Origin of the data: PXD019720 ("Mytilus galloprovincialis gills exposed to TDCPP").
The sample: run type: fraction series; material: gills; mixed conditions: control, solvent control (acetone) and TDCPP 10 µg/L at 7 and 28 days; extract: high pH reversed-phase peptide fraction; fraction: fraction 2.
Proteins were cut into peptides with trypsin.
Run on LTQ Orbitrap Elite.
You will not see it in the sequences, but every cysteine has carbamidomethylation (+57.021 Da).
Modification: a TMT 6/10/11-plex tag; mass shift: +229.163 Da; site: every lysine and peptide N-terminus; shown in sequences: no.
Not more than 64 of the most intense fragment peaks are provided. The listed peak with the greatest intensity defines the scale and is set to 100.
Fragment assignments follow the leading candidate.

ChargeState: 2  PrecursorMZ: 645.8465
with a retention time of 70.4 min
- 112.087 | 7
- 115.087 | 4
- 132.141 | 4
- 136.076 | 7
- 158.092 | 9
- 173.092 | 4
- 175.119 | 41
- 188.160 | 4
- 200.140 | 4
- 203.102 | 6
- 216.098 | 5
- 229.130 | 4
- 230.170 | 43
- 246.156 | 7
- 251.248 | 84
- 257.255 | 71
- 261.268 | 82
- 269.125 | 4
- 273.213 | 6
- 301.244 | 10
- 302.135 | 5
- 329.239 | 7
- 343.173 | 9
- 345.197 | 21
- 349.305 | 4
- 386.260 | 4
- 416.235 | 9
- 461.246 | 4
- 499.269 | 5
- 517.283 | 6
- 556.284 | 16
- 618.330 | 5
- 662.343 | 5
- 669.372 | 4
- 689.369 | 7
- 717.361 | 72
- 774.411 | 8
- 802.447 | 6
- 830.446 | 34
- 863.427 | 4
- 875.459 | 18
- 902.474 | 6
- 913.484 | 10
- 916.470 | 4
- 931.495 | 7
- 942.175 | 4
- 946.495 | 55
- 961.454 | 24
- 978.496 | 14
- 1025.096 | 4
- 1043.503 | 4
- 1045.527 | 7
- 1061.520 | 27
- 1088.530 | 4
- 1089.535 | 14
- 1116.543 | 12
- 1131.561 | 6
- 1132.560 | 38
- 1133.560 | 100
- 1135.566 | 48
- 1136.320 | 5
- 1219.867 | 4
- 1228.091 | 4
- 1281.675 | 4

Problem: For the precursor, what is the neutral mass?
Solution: The m/z less the proton mass (1.00728), all multiplied by 2, is 1289.678 Da.

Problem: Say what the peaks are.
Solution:
R-NH3 immonium	112.087
y(1)-NH3	158.092
y(1)	175.119
y(2)-NH3	229.130
intact tag	230.170
y(2)	246.156
int ATE	302.135
y(3)-NH3	343.173
b(1)	345.197
b(2)	416.235
y(4)	461.246
b(3)-H2O	499.269
b(3)	517.283
a(5)	689.369
b(5)	717.361
y(7)	774.411
a(6)	802.447
b(6)	830.446
y(8)	875.459
b(7)-H2O	913.484
b(7)	931.495
y(9)	946.495
b(8)	1045.527

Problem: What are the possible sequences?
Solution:
#1 DATEALTNAR - 99%

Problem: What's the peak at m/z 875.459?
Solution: The peak at m/z 875.459 comes from y(8), that is, the last 8 residues (TEALTNAR), charge 1+.

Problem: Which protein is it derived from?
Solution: Dynein heavy chain, axonemal (MGAL_10B002493, A0A8B6FN07), residues 1179 to 1188.

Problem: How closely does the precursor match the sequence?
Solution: Against the calculated m/z of 645.8462, the error is +0.5 ppm.

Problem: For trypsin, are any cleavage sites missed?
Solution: Missed cleavages: none.